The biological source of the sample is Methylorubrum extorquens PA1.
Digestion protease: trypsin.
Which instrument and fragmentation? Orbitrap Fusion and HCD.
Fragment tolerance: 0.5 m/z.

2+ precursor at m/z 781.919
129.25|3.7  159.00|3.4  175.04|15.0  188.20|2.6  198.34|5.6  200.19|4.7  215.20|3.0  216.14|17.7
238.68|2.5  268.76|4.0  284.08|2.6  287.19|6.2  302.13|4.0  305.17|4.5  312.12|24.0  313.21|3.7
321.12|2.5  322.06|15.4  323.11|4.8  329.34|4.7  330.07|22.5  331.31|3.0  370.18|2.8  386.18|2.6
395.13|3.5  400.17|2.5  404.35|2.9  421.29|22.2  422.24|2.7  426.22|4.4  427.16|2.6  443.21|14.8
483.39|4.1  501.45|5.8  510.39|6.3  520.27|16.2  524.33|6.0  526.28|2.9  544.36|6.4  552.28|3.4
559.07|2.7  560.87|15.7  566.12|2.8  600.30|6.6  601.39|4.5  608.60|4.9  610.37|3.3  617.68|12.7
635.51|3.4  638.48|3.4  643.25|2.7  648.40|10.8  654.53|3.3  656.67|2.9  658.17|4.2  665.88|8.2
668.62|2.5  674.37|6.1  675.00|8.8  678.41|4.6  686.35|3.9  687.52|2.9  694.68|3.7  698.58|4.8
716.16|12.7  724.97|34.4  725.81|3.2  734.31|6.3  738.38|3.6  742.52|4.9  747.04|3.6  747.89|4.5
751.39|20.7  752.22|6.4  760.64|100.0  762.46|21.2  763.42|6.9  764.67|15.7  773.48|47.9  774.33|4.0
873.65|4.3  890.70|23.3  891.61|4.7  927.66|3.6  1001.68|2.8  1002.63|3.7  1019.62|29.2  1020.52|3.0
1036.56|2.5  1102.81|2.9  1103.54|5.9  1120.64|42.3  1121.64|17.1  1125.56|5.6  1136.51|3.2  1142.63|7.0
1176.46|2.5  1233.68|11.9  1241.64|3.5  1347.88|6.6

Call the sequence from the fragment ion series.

The precursor m/z of 781.919 at charge 2+ translates to a neutral mass of 1561.823 Da.

The y ladder begins at 19.018 (water plus a proton) and is read from the C-terminus:
y1 175.04: +156.02 = R
y2 322.06: +147.02 = F
y3 421.29: +99.23 = V
y4 520.27: +98.98 = V
y5 648.40: +128.13 = K/Q
y6 762.46: +114.06 = N
y7 890.70: +128.24 = K/Q
y8 1019.62: +128.92 = E
y9 1120.64: +101.02 = T
y10 1233.68: +113.04 = L/I
Interval from the last y ion to the full peptide (MH+): 329.15 = unidentified residues

b fragments, read from the N-terminus, starting with one proton (1.007):
b2 216.14: +215.13 = a gap that could be K/Q + S, or N + T
b3 330.07: +113.93 = N
b4 443.21: +113.14 = L/I
b5 544.36: +101.15 = T
b ion 1142.63: +598.27 = unidentified residues
b ion 1241.64: +99.01 = V
Mass difference, last b ion to MH+ minus H2O: 303.18 = a gap that could be F + R, or M(+15.99) + R

The steps fix {215.13}NLTE(K/Q)N(K/Q)VVFR, where a mass stands for residues that they leave open. Each L may be isoleucine.

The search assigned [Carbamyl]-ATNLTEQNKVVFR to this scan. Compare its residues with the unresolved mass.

215.13: [Carbamyl]-AT, 215.091 by calculation
Its calculated mass is 1561.821 Da, and the precursor gives 1561.823.

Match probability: 85%
Fragment matches:
m/z 175.04: y1
m/z 322.06: y2
m/z 421.29: y3
m/z 520.27: y4
m/z 648.40: y5
m/z 762.46: y6
m/z 890.70: y7
m/z 1019.62: y8
m/z 1120.64: y9
m/z 560.87: y9^2
m/z 1233.68: y10
m/z 617.68: y10^2
m/z 674.37: y11^2
m/z 724.97: y12^2
m/z 216.14: b2
m/z 330.07: b3
m/z 443.21: b4
m/z 544.36: b5
m/z 1142.63: b10
m/z 1241.64: b11
m/z 305.17: y2-17
m/z 1103.54: y9-17
m/z 312.12: b3-18
m/z 426.22: b4-17
m/z 526.28: b5-18
m/z 1125.56: b10-17
m/z 302.13: a3
m/z 422.24: y3 M+1
m/z 763.42: y6 M+1
m/z 891.61: y7 M+1
m/z 1020.52: y8 M+1
m/z 1121.64: y9 M+1